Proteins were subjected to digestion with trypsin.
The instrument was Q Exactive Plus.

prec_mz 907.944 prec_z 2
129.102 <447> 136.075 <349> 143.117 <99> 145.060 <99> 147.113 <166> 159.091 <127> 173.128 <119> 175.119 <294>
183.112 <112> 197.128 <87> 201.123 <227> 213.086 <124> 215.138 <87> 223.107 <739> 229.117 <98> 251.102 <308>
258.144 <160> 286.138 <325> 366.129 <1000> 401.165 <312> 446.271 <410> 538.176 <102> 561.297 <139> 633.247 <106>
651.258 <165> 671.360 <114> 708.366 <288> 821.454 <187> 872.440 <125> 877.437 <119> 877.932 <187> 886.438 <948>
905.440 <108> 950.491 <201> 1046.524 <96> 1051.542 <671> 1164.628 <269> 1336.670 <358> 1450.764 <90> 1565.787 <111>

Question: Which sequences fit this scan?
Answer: SYDLD[Carbamidomethyl]ITEIFDGNKK (confidence 0.90)

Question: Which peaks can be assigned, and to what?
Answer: 147.113 (y1); 446.271 (y4); 561.297 (y5); 708.366 (y6); 821.454 (y7); 950.491 (y8); 1051.542 (y9); 1164.628 (y10); 1336.670 (y11); 251.102 (b2); 366.129 (b3); 651.258 (b5); 129.102 (y1-H2O); 633.247 (b5-H2O); 223.107 (a2); 197.128 (int. IT-H2O); 201.123 (int. DL-CO); 215.138 (int. IT); 229.117 (int. DL); 258.144 (int. LD[Carbamidomethyl]-CO); 286.138 (int. LD[Carbamidomethyl]); 401.165 (int. DLD[Carbamidomethyl]); 136.075 (immonium Y)